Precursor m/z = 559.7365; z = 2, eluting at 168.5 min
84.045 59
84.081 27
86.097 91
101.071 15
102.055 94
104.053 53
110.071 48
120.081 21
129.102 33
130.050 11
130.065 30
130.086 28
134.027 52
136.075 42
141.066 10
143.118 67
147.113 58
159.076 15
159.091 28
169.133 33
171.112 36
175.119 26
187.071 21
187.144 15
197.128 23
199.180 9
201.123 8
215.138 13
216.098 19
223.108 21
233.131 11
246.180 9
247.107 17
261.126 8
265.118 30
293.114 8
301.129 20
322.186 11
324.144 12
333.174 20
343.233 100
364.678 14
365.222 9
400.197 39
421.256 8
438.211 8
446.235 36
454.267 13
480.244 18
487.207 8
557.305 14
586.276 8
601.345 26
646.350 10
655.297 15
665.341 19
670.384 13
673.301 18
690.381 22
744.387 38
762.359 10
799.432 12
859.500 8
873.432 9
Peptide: EYC[Carboxymethyl]PM[Oxidation]VFR 99%
Elemental formula: C49H71N11O15S2; Monoisotopic mass: 1117.4573 Da; Share of listed intensity explained: 26%; Cleavages seen: 5 of 7; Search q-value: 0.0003; Neutral mass: 1117.458 Da
Fragment annotation: {"175.119": "y1", "322.186": "y2", "421.256": "y3", "665.341": "y5", "333.174": "y5^2", "293.114": "b2", "601.345": "y5-CH4SO", "762.359": "y6-CH4SO", "102.055": "a1", "265.118": "a2", "84.045": "imm E-H2O", "104.053": "imm M", "120.081": "imm F", "136.075": "imm Y"}

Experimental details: Species listed for the study: Callithrix jacchus and Mus musculus. Conditions of this sample: health: normal; time: adult; extract: postsynaptic density fraction. Protein digestion was performed with trypsin. Mass spectrometer: Q Exactive HF-X. Fragmentation method: HCD.